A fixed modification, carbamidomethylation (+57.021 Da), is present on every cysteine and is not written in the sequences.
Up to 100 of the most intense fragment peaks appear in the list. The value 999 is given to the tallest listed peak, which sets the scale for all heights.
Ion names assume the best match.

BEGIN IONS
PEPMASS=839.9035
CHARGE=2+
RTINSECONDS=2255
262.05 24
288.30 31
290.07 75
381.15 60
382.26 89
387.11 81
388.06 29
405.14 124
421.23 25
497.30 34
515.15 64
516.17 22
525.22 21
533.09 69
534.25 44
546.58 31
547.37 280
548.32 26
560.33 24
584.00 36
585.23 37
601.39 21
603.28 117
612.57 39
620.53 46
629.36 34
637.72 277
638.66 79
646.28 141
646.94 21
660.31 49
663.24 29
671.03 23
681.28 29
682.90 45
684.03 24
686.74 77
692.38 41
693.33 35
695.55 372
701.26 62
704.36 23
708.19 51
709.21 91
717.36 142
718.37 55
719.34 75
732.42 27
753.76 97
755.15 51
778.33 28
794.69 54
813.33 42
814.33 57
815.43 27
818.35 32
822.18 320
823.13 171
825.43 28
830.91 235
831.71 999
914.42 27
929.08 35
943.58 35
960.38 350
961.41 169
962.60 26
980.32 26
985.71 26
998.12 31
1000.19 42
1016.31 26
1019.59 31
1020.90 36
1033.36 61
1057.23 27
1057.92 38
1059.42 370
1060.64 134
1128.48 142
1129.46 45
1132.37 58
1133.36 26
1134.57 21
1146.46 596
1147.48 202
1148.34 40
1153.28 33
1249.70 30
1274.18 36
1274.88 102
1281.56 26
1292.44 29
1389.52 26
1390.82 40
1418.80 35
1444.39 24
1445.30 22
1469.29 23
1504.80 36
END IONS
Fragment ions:
y2 +LR	288.30
y4 +CV	547.37
y5 +V	646.28
y6 +A	717.36
y8 +EN	960.38
y9 +V	1059.42
y10 +S	1146.46
y11 +K	1274.88
y12 +D	1389.52
y12++	695.55
b2 +CE	290.07
b3 +D	405.14
b4 +K	533.09
b6 +SV	719.34
b9 +ENA	1033.36
b10 +V	1132.37
b11 +C	1292.44
b13 +VL	1504.80
y7-NH3	814.33
y10-H2O	1128.48
b4-H2O	515.15
b5-NH3	603.28
b6-H2O	701.26
b9-NH3	1016.31
a2	262.05
y3 or b3-H2O	387.11
y11++ or b11-H2O++	637.72
precursor-H2O++	830.91
y4 M+1	548.32
y6 M+1	718.37
y7-NH3 M+1	815.43
y8 M+1	961.41
b10 M+1	1133.36
y10 M+1	1147.48
Candidates:
1) CEDKSVENAVCVLR | high, 99%
Formula: C67H115N21O25S2
Mass error: +6.6 ppm
Cleavages seen: 11 of 13
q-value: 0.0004
Protein: Plakophilin-3 (PKP3, Q9Y446)
Position in protein: 519-532
Neutral mass: 1677.792 Da
Residues the ladder does not order: C1-E2, E7-N8

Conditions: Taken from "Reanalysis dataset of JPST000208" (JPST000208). Origin (species): Homo sapiens. Sample conditions: material: cultured cells; health: colorectal cancer; mixed cell lines: SW480 (non-metastatic) and SW620 (metastatic). Proteolytic enzyme: trypsin. The experiment used LTQ Orbitrap Velos as its mass spectrometer. Fragment m/z values are accurate only to about 0.5.